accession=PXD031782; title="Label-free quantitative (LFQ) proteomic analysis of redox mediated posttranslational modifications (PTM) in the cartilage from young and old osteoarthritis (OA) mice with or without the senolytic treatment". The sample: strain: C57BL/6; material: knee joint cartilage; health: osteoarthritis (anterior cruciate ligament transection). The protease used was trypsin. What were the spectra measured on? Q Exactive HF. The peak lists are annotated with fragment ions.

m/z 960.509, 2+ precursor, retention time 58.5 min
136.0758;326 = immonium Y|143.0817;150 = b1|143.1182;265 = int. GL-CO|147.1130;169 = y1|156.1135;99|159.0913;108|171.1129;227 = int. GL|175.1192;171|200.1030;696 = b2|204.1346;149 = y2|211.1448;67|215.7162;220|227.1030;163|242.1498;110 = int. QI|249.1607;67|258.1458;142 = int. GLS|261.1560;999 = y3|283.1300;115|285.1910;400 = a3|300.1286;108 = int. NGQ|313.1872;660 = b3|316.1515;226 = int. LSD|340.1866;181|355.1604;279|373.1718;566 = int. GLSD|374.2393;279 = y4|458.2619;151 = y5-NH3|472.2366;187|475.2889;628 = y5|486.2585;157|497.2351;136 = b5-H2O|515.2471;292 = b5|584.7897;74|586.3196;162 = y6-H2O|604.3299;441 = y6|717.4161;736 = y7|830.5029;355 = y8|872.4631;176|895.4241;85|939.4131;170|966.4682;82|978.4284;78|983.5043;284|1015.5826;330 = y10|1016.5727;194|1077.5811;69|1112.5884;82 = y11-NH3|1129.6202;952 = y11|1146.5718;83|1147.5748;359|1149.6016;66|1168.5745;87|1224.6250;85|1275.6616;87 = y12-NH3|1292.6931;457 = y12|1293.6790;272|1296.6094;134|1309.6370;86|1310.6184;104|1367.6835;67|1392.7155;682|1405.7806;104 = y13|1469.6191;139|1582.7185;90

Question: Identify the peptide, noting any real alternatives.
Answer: (+43.01)-VGLSDLYNGQILETIGGK
Confidence: good, 85%
Close rivals: none

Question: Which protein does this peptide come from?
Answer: Periostin (Postn, Q62009), residues 440 to 457.

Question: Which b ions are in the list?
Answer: b1, b2, b3 and b5.